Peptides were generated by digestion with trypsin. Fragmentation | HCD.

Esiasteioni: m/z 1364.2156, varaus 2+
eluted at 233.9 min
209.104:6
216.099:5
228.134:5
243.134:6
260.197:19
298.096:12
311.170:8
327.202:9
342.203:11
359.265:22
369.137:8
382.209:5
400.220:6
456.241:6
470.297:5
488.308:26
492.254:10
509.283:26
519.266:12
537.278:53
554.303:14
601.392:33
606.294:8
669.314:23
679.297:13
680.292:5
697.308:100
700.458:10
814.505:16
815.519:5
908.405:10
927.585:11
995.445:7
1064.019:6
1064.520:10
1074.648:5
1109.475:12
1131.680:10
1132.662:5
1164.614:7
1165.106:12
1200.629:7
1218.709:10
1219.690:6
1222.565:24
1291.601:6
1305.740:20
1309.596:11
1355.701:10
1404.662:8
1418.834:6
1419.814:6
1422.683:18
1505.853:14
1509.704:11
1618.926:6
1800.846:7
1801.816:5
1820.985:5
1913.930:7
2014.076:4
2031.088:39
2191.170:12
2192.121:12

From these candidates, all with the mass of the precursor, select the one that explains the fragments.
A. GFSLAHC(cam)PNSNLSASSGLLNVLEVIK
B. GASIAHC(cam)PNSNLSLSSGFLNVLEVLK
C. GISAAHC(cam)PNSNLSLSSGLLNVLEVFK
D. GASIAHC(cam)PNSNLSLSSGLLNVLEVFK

Final answer: B, GASIAHC(cam)PNSNLSLSSGFLNVLEVLK.

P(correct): 99%
Peak labels: y2 +LK (260.20), y3 +V (359.27), y4 +E (488.31), y5 +L (601.39), y6 +V (700.46), y7 +N (814.51), y8 +L (927.59), y9 +F (1074.65), y10 +G (1131.68), y11 +S (1218.71), y12 +S (1305.74), y13 +L (1418.83), y14 +S (1505.85), y15 +L (1618.93), y19 (2031.09), y20 +C(cam) (2191.17), y21++ +H (1164.61), b3 +GAS (216.10), b5 +IA (400.22), b6 +H (537.28), b7 +C(cam) (697.31), b9 +PN (908.41), b10 +S (995.45), b11 +N (1109.48), b12 +L (1222.57), b13 +S (1309.60), b14 +L (1422.68), b15 +S (1509.70), b18 +SGF (1800.85), b19 +L (1913.93), b21++ +NV (1064.02), y4-H2O (470.30), y19-NH3 (2014.08), b4-H2O (311.17), b5-H2O (382.21), b6-H2O (519.27), b7-H2O (679.30), b13-H2O (1291.60), b14-H2O (1404.66), a6 (509.28), a7 (669.31), precursor-NH3++ (1355.70), int. AH (209.10), int. NL (228.13), int. LE (243.13), int. HC(cam) (298.10), int. LNV (327.20), int. VLE (342.20), int. AHC(cam) (369.14), b21++ 13C (1064.52), y21++ 13C (1165.11)